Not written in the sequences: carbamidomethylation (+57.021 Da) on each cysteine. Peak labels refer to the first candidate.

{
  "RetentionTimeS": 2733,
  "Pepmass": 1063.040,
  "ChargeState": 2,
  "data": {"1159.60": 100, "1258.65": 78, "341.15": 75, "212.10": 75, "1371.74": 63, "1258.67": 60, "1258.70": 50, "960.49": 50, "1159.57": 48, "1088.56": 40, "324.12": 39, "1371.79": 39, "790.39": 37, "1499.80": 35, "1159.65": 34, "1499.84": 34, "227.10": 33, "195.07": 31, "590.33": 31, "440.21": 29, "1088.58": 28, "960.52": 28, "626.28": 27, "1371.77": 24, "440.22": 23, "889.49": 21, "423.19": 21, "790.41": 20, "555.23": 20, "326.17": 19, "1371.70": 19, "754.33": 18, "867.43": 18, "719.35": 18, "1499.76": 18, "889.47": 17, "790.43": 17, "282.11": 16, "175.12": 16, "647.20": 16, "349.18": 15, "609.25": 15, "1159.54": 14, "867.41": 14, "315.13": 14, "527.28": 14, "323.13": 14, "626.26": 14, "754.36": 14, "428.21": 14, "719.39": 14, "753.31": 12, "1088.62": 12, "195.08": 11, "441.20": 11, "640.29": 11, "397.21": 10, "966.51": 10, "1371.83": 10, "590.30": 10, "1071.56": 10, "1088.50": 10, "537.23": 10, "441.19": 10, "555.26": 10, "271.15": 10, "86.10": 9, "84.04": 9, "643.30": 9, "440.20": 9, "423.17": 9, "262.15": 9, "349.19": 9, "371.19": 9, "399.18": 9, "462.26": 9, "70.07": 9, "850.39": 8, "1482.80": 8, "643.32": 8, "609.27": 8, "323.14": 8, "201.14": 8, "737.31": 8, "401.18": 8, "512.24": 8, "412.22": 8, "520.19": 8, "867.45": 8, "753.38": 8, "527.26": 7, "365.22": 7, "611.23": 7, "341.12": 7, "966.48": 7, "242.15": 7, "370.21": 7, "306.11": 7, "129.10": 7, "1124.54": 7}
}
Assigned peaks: 70.07 (immonium P) | 84.04 (immonium E-H2O) | 86.10 (immonium L/I) | 175.12 (y1+) | 195.07 (b2-NH3+) | 212.10 (b2+) | 227.10 (int PE) | 242.15 (int QL) | 262.15 (y2+) | 315.13 (int DAQ) | 324.12 (b3-NH3+) | 326.17 (int PEV) | 341.15 (b3+) | 349.18 (y3+) | 370.21 (int VAQA) | 371.19 (int EQL) | 412.22 (a4+) | 423.19 (b4-NH3+) | 428.21 (int DAQL) | 440.21 (b4+) | 441.19 (int PEVD) | 512.24 (int PEVDA) | 537.23 (b5-H2O+) | 555.23 (b5+) | 590.33 (y5+) | 609.25 (b6-NH3+) | 626.28 (b6+) | 640.29 (int PEVDAQ) | 719.35 (y6+) | 737.31 (b7-NH3+) | 754.33 (b7+) | 790.41 (y7+) | 850.39 (b8-NH3+) | 867.43 (b8+) | 889.47 (y8+) | 960.52 (y9+) | 966.48 (b9+) | 1071.56 (y10-NH3+) | 1088.56 (y10+) | 1159.60 (y11+) | 1258.67 (y12+) | 1371.77 (y13+) | 1482.80 (y14-NH3+) | 1499.80 (y14+)
Assignment: NPEVDAQLVAQAVAEQLSSR
Assignment confidence: 0.99
Other possibilities: n/a
Calculated mass: 2124.0811 Da; Explained intensity: 51%; Cleavages seen: 17 of 19; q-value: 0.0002; Protein: Small ribosomal subunit protein uS3 (rpsC, A0ABN8UUH0); Protein positions: 107-126; Organism: Streptomyces globisporus

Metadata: The analysed material came from Streptomyces globisporus. Streptomyces isolates from the rhizosphere of wild medicinal plants are screened for novel bioactive compounds, with shotgun proteomics used to support discovery and characterization. Isolates were grown in ISP-4 broth for three days and their intracellular proteins were profiled. Conditions of this sample: material: mycelium; setting: rhizosphere isolate of wild medicinal plants; medium: ISP-4 broth; time: 3 days growth; extract: intracellular proteins, tryptic digest. The protease used was trypsin. Mass spectrometer: TripleTOF 5600.